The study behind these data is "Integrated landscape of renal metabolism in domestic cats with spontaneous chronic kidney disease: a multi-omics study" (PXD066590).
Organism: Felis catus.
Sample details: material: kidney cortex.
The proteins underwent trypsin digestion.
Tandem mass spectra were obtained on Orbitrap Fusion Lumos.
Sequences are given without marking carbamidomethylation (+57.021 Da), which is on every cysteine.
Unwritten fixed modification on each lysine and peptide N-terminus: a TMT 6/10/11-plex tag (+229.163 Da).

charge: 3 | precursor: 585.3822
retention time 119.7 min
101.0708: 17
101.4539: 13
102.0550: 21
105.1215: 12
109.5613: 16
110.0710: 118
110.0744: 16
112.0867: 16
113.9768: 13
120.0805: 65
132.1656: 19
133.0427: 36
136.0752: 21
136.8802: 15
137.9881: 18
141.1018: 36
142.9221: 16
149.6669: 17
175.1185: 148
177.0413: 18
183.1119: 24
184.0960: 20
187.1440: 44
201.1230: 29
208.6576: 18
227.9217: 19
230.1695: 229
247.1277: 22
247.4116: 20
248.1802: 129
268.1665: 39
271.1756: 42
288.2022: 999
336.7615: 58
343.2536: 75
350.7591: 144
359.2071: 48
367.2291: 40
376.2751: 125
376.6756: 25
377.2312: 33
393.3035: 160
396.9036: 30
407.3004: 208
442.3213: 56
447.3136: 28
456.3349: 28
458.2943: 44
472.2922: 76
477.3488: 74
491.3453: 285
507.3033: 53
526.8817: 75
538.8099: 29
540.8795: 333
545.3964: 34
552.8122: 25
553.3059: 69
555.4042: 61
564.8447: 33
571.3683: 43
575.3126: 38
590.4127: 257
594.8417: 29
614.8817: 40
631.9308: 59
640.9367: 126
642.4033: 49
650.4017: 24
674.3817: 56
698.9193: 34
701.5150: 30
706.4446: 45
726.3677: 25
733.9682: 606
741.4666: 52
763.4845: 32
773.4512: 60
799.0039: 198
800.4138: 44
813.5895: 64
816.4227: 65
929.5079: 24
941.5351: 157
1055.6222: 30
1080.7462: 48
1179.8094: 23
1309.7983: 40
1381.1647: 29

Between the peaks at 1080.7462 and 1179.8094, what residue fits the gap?
The difference is 99.0632, which corresponds to valine (V), residue mass 99.0684.

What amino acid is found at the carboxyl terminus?
R, arginine.

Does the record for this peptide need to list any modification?
Modifications to report: none.

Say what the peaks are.
112.09 is immonium R-NH3, 175.12 is y_1, 183.11 is int VT-H2O, 201.12 is int VT, 230.17 is cleaved tag, 268.17 is int PAV, 271.18 is y_2-NH3, 288.20 is y_2, 343.25 is b_1, 350.76 is b_2^2, 407.30 is b_3^2, 447.31 is b_4-NH3^2, 491.35 is b_5^2, 540.88 is b_6^2, 575.31 is y_5, 590.41 is b_7^2, 631.93 is b_8-H2O^2, 640.94 is b_8^2, 674.38 is y_6, 706.44 is y_11^2, 733.97 is b_10^2, 773.45 is y_7, 813.59 is b_3, 941.54 is y_9, 1080.75 is b_6, 1179.81 is b_7

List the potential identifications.
- LKLPAVVTADLR | 99%

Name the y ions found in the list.
y1, y2, y5, y6, y7, y9 and y11.

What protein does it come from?
Electron transfer flavoprotein subunit beta (Etfb, M3VZA6), residues 175 to 186.

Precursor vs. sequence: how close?
theoretical_mz=585.3817; error=+0.9 ppm.